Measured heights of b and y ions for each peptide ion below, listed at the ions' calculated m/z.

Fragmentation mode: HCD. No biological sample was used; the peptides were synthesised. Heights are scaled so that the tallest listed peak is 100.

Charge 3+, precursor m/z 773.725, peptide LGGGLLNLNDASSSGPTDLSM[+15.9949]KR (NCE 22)
1075.031[48] y21²⁺,
1046.521[23] y20²⁺,
1018.010[34] y19²⁺,
961.468[88] y18²⁺,
904.926[100] y17²⁺,
847.904[35] y16²⁺,
791.362[37] y15²⁺,
765.392[18] y6,
734.341[14] y14²⁺,
597.793[6] y11²⁺,
511.324[15] b6,
398.240[22] b5,
285.156[9] b4,
228.134[12] b3,
175.119[7] y1,
171.113[13] b2

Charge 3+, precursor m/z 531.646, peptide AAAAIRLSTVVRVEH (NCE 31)
1039.589[1] y9,
954.573[1] b10,
926.505[1] y8,
855.505[2] b9,
839.473[2] y7,
761.447[24] y14²⁺,
754.457[1] b8,
738.426[2] y6,
725.928[100] y13²⁺,
719.430[23] b14²⁺,
690.410[30] y12²⁺,
667.425[1] b7,
654.891[13] y11²⁺,
639.357[6] y5,
598.349[4] y10²⁺,
554.341[1] b6,
540.289[5] y4,
520.298[2] y9²⁺,
463.756[1] y8²⁺,
428.256[1] b9²⁺,
420.240[1] y7²⁺,
384.188[1] y3,
377.732[1] b8²⁺,
369.716[2] y6²⁺,
334.216[1] b7²⁺,
320.182[1] y5²⁺,
285.156[2] b4,
285.119[1] y2,
277.674[1] b6²⁺,
214.119[7] b3,
156.077[21] y1,
143.081[25] b2

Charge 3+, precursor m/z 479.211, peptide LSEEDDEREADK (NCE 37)
1106.460[80] y9,
977.417[67] y8,
862.390[52] y7,
747.363[70] y6,
661.771[68] y11²⁺,
618.321[23] y5,
618.255[11] y10²⁺,
553.733[58] y9²⁺,
489.212[20] y8²⁺,
462.219[9] y4,
431.699[31] y7²⁺,
374.185[54] y6²⁺,
333.177[20] y3,
309.664[8] y5²⁺,
262.140[52] y2,
201.123[31] b2,
147.113[100] y1

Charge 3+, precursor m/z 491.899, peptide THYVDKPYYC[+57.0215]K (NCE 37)
1235.577[1] y9,
1072.513[2] y8,
973.445[12] y7,
858.418[6] y6,
744.367[1] b6,
730.323[56] y5,
633.270[37] y4,
618.292[4] y9²⁺,
616.273[8] b5,
536.760[3] y8²⁺,
501.246[5] b4,
487.226[2] y7²⁺,
470.207[42] y3,
429.713[4] y6²⁺,
421.214[2] b7²⁺,
402.177[52] b3,
365.665[24] y5²⁺,
307.143[57] y2,
239.114[100] b2,
147.113[12] y1

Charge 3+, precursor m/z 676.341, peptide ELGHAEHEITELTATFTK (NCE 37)
1246.570[13] b11,
1117.527[11] b10,
1011.536[64] y9,
910.488[32] y8,
903.396[34] b8,
892.944[11] y16²⁺,
781.445[51] y7,
774.353[60] b7,
766.373[13] b14²⁺,
668.361[76] y6,
637.294[32] b6,
623.789[22] b11²⁺,
567.314[43] y5,
559.267[19] b10²⁺,
508.743[23] b9²⁺,
508.251[18] b5,
496.277[42] y4,
452.201[60] b8²⁺,
437.214[17] b4,
395.229[51] y3,
387.680[76] b7²⁺,
248.160[100] y2,
243.134[28] b2,
147.113[91] y1

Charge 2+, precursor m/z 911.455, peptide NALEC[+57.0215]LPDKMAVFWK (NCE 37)
1523.739[3] y12,
1394.696[7] y11,
1342.649[6] b12,
1243.581[9] b11,
1234.665[11] y10,
1172.544[6] b10,
1121.581[57] y9,
1024.528[3] y8,
909.502[14] y7,
781.407[16] y6,
762.373[3] y12²⁺,
745.363[3] b13²⁺,
701.329[12] b6,
650.366[21] y5,
622.294[2] b11²⁺,
617.836[2] y10²⁺,
588.245[14] b5,
579.329[19] y4,
561.294[3] y9²⁺,
480.261[43] y3,
428.214[32] b4,
333.192[65] y2,
299.171[100] b3,
186.087[93] b2,
147.113[38] y1

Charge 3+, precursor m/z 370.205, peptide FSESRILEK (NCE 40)
874.499[5] y7,
833.452[4] b7,
745.457[17] y6,
607.283[2] b5,
481.269[3] y8²⁺,
389.239[5] y3,
373.232[100] y6²⁺,
235.108[26] b2,
147.113[49] y1

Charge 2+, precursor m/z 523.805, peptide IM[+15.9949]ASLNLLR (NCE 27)
933.519[13] y8,
872.491[1] b8,
786.483[100] y7,
759.407[1] b7,
715.446[25] y6,
646.323[1] b6,
628.414[9] y5,
532.280[1] b5,
515.330[7] y4,
467.263[22] y8²⁺,
419.196[3] b4,
401.287[2] y3,
332.164[8] b3,
288.203[3] y2,
261.127[24] b2,
175.119[5] y1

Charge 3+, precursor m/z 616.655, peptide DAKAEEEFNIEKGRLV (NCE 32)
1333.711[2] y11,
1204.668[4] y10,
1147.527[2] b10,
1075.626[9] y9,
1034.443[10] b9,
928.557[19] y8,
920.400[11] b8,
831.446[18] y14²⁺,
814.515[23] y7,
773.331[21] b7,
767.399[100] y13²⁺,
731.880[40] y12²⁺,
701.430[73] y6,
667.359[21] y11²⁺,
644.289[9] b6,
602.838[13] y10²⁺,
574.267[1] b10²⁺,
572.388[49] y5,
538.317[18] y9²⁺,
517.725[2] b9²⁺,
515.246[8] b5,
464.782[9] y8²⁺,
460.703[1] b8²⁺,
444.293[47] y4,
407.761[8] y7²⁺,
387.271[2] y3,
387.169[2] b7²⁺,
386.203[16] b4,
351.219[4] y6²⁺,
315.166[6] b3,
286.698[6] y5²⁺,
231.170[2] y2,
187.071[7] b2,
118.086[1] y1

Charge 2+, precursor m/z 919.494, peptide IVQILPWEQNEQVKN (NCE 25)
1497.770[7] y12,
1384.686[15] y11,
1271.601[100] y10,
988.469[5] y8,
859.427[5] y7,
813.418[3] y13²⁺,
731.368[2] y6,
692.846[6] y11²⁺,
636.304[8] y10²⁺,
567.386[29] b5,
488.283[2] y4,
454.302[58] b4,
341.218[57] b3,
261.156[8] y2,
213.160[5] b2

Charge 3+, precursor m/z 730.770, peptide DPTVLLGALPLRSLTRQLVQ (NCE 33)
989.612[14] y18²⁺,
944.552[3] y8,
939.088[28] y17²⁺,
889.554[100] y16²⁺,
833.012[70] y15²⁺,
776.470[89] y14²⁺,
747.959[8] y13²⁺,
712.441[8] y12²⁺,
696.393[1] b7,
655.899[8] y11²⁺,
639.371[5] b6,
526.287[11] b5,
413.203[8] b4,
314.135[17] b3,
246.145[1] y2,
213.087[6] b2,
147.076[22] y1

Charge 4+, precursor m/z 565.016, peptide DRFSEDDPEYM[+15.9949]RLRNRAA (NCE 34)
1091.428[1] b9,
865.332[35] b7,
750.305[15] b6,
696.862[1] y11²⁺,
662.643[1] y16³⁺,
648.336[2] y10²⁺,
635.278[5] b5,
613.620[1] y15³⁺,
583.814[1] y9²⁺,
541.595[1] y13³⁺,
506.236[3] b4,
503.253[4] y12³⁺,
502.283[1] y8²⁺,
464.910[100] y11³⁺,
433.170[1] b7²⁺,
432.559[1] y10³⁺,
431.236[1] y4,
428.765[1] y7²⁺,
419.204[1] b3,
389.545[5] y9³⁺,
375.656[1] b6²⁺,
350.714[1] y6²⁺,
318.143[1] b5²⁺,
317.193[2] y3,
294.172[1] y5²⁺,
286.179[1] y7³⁺,
272.135[3] b2,
161.092[1] y2

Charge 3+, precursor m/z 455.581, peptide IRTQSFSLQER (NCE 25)
866.437[3] y7,
820.431[15] b7,
779.405[11] y6,
733.399[16] b6,
632.336[100] y5,
626.326[4] y10²⁺,
586.331[48] b5,
545.304[38] y4,
499.299[15] b4,
432.220[52] y3,
410.719[8] b7²⁺,
390.206[3] y6²⁺,
371.240[1] b3,
367.203[3] b6²⁺,
316.672[6] y5²⁺,
304.162[11] y2,
293.669[9] b5²⁺,
273.156[7] y4²⁺,
270.192[3] b2,
250.153[3] b4²⁺,
216.614[1] y3²⁺,
175.119[7] y1